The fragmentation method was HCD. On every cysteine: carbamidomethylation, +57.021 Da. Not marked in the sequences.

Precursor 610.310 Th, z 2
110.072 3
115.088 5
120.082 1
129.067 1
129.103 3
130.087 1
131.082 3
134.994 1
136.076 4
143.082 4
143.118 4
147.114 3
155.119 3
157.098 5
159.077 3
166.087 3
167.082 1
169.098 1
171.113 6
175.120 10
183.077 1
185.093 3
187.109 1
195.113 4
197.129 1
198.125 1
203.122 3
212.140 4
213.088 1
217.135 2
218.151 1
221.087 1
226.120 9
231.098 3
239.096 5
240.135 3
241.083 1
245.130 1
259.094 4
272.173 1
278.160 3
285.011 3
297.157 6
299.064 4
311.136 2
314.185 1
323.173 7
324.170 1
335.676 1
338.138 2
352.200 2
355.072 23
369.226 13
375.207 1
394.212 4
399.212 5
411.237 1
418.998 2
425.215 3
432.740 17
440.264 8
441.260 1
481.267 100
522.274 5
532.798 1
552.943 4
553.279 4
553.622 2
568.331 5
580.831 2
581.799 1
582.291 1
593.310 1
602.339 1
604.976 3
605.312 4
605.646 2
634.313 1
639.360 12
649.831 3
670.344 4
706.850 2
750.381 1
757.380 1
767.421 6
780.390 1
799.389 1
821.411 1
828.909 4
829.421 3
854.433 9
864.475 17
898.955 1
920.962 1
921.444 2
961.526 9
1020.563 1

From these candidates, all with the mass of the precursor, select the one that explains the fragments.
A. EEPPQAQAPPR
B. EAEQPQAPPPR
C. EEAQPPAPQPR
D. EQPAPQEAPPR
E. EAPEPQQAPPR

The answer is A.

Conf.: very strong, 99%
Interpreted peaks: 175.120 = y1, 272.173 = y2, 369.226 = y3, 440.264 = y4, 639.360 = y6, 767.421 = y7, 864.475 = y8, 432.740 = y8^2+, 961.526 = y9, 481.267 = y9^2+, 259.094 = b2, 352.200 = y3-NH3, 241.083 = b2-H2O, 338.138 = b3-H2O, 231.098 = a2, 169.098 = int(AP), 195.113 = int(PP), 198.125 = int(PQ-CO), 226.120 = int(PQ), 297.157 = int(PQA), 323.173 = int(PPQ), 394.212 = int(PPQA), 425.215 = int(PQAQ), 522.274 = int(PPQAQ), 593.310 = int(PPQAQA)